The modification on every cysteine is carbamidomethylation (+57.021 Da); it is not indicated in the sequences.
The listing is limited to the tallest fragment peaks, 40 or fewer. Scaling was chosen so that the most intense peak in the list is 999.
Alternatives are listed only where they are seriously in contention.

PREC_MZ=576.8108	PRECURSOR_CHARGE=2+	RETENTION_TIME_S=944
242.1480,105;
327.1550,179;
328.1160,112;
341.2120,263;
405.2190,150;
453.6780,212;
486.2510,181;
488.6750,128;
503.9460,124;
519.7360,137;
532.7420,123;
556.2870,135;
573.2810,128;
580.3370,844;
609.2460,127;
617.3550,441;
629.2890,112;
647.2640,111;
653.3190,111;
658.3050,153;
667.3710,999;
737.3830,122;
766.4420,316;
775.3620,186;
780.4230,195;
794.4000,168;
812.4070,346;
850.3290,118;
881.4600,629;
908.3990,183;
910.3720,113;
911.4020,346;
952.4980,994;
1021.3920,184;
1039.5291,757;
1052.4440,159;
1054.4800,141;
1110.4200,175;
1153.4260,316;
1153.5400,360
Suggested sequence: LSADVSPAAPPK
Match probability: 99%
Formula: C51H85N13O17 | Calculated monoisotopic mass: 1151.6186 Da | Share of listed intensity explained: 53% | Bond coverage: 7 of 11 | Species: Periconia digitata
Ions assigned:
341.2120  y3
580.3370  y6
667.3710  y7
766.4420  y8
881.4600  y9
952.4980  y10
1039.5291  y11
486.2510  b5
573.2810  b6
812.4070  b9
794.4000  b9-18

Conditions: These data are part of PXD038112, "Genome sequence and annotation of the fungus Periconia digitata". Sample: Periconia digitata. The sample: strain: Y3 (CNCM I-4278); material: mycelium. Enzyme used for proteolysis: trypsin. MS/MS acquired on timsTOF Pro.